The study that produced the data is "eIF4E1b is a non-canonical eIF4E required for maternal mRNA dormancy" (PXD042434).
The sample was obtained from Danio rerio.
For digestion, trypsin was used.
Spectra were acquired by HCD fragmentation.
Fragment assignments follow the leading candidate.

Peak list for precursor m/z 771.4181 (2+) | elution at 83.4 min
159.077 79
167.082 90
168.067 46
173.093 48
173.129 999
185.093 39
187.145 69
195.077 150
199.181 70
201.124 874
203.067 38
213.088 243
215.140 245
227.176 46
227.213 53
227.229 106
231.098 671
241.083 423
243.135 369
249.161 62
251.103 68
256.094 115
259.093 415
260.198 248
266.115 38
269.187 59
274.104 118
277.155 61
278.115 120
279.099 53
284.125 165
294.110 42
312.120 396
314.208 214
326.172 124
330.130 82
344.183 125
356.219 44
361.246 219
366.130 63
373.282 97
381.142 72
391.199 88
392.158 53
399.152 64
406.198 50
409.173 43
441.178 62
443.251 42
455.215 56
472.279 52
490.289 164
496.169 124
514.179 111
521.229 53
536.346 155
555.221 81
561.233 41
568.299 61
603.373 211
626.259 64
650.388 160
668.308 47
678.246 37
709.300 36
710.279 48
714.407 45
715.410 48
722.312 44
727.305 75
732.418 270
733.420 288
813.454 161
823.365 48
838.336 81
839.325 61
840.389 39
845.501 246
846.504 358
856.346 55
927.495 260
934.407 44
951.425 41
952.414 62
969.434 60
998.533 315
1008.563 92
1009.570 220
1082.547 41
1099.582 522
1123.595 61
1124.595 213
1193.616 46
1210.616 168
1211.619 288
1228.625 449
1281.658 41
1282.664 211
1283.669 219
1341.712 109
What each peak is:
- a2, 173.129
- b2, 201.124
- y2, 260.198
- b3, 314.208
- internal-IET-H2O, 326.172
- internal-IET, 344.183
- internal-LIE, 356.219
- y3, 373.282
- internal-NYI, 391.199
- internal-NYN, 392.158
- internal-YNY, 441.178
- b4, 443.251
- y4, 536.346
- internal-NYNY, 555.221
- y5, 650.388
- y6, 813.454
- y7, 927.495
- y8, 998.533
- y9-NH3, 1082.547
- y9, 1099.582
- y10-H2O, 1210.616
- y10, 1228.625
- y11, 1341.712
Match: SLIETANYNYIIK
Estimated probability: 0.99
Precursor error: +5.1 ppm
Share of listed intensity explained: 36%
Bonds covered: 10 of 12
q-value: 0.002
Protein match: Vitellogenin 2 (vtg2, Q1MTC4)
Protein positions: 213-225
Taxon: Danio rerio
Neutral mass: 1540.822 Da
Order not fixed by the main ion series: S1-L2, I12-K13